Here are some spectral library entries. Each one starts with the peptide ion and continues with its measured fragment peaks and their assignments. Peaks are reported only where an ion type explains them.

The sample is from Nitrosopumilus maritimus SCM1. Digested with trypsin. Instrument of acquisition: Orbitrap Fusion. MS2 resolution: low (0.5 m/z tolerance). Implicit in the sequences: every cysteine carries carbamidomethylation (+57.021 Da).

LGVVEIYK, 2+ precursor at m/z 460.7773
129.14 50 (y1-H2O+);
136.12 37 (Y immonium);
143.14 25 (a2+);
147.13 86 (y1+);
171.15 39 (b2+);
270.18 64 (b3+);
310.26 34 (y2+);
423.31 20 (y3+);
552.36 25 (y4+);
651.44 57 (y5+);
652.44 23 (y5+ iso1);
750.43 26 (y6+);
807.55 100 (y7+);
808.53 60 (y7+ iso1)
ID confidence: 0.99

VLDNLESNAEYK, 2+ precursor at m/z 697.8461
147.10 9 (y1+);
185.22 100 (a2+);
213.16 49 (b2+);
310.23 20 (y2+ or b3-H2O+);
328.19 15 (b3+);
425.25 12 (b4-NH3+);
439.29 14 (y3+);
442.21 10 (b4+);
510.28 20 (y4+);
538.29 8 (b5-NH3+);
555.33 11 (b5+);
624.37 12 (y5+);
711.36 40 (y6+);
712.37 19 (y6+ iso1);
822.36 14 (y7-H2O+);
840.41 79 (y7+);
841.46 31 (y7+ iso1);
938.47 11 (b9-H2O+);
953.47 26 (y8+);
954.52 15 (y8+ iso1);
1067.55 27 (y9+);
1068.57 18 (y9+ iso1);
1165.54 15 (y10-NH3+);
1182.56 93 (y10+);
1183.61 57 (y10+ iso1)
ID confidence: 0.99

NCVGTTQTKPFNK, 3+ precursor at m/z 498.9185
129.11 100 (y1-H2O+);
147.17 43 (y1+);
275.16 42 (b2+);
473.35 20 (y8-H2O++);
482.28 32 (y8++);
493.35 26 (p-H2O+++);
505.36 62 (y4+);
506.35 26 (y4+ iso1);
552.33 20 (y10-H2O++);
561.33 85 (y10++);
610.88 54 (y11++);
633.37 23 (y5+ or b6+);
734.47 29 (y6+)
ID confidence: 0.99

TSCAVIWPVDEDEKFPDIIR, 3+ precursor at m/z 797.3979
159.17 13 (W immonium);
201.17 12 (y3++);
331.24 31 (b3-H2O+);
401.42 14 (y3+);
420.28 24 (b4+);
501.32 14 (b5-H2O+);
519.30 18 (b5+);
613.50 27 (y5+);
614.47 12 (y5+ iso1);
760.56 15 (y6+);
786.99 100 (y13++);
880.00 74 (y14++);
888.58 11 (y7+);
936.55 29 (y15++);
986.03 15 (y16++);
1017.63 9 (y8+);
1022.01 11 (y17++);
1376.72 12 (y11+);
1377.76 10 (y11+ iso1);
1572.84 26 (y13+);
1573.86 30 (y13+ iso1)
ID confidence: 0.99

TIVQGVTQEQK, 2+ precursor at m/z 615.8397
129.05 31 (y1-H2O+);
187.16 100 (a2+);
215.17 63 (b2+);
275.23 11 (y2+);
314.26 13 (b3+);
386.28 12 (y3-H2O+ or y7-H2O++);
404.15 10 (y3+);
450.25 12 (y8-H2O++);
509.23 9 (y9++);
515.26 6 (y4-NH3+);
532.30 8 (y4+);
598.33 8 (b6+);
633.35 23 (y5+);
634.36 7 (y5+ iso1);
732.39 8 (y6+);
789.44 94 (y7+);
790.42 40 (y7+ iso1);
900.45 33 (y8-NH3+);
901.43 18 (y8-NH3+ iso1);
917.52 39 (y8+);
918.37 13 (y8+ iso1);
1016.58 54 (y9+);
1017.55 40 (y9+ iso1)
ID confidence: 0.99